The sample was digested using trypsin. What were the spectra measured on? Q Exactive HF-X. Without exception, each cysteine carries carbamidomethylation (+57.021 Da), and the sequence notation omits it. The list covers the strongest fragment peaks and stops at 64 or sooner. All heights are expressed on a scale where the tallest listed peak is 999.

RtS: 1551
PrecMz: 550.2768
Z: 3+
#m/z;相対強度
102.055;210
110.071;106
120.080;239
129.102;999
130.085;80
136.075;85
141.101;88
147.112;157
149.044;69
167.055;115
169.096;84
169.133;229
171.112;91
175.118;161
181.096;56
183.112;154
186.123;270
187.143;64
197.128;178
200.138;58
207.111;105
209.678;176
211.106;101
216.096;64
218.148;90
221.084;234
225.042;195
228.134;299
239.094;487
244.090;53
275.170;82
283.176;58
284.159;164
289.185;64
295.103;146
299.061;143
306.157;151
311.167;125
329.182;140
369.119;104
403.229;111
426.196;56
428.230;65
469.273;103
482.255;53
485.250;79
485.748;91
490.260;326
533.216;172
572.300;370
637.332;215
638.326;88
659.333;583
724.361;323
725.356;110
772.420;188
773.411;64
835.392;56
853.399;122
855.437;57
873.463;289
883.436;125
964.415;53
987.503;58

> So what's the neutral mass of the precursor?
It is 1647.809 Da, since (m/z − 1.00728) × 3 gives that value.

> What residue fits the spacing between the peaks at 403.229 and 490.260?
Between the peaks lies a gap of 87.031, matching serine (S), for which the residue mass is 87.032.

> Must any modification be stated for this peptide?
None.

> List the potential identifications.
* GKPVSPTEESFSNAAK | 99%

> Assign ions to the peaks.
102.055: imm. E; 120.080: imm. F; 129.102: y1-H2O; 130.085: y1-NH3; 147.112: y1; 169.096: b2-NH3; 183.112: b4-NH3 2+; 186.123: b2; 200.138: y2-H2O; 218.148: y2; 283.176: b3; 284.159: internal PVS; 289.185: y3; 403.229: y4; 469.273: b5; 490.260: y5; 637.332: y6; 724.361: y7; 835.392: y8-H2O; 853.399: y8

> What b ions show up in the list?
b2, b3 and b5.

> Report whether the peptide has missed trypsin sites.
No site was missed.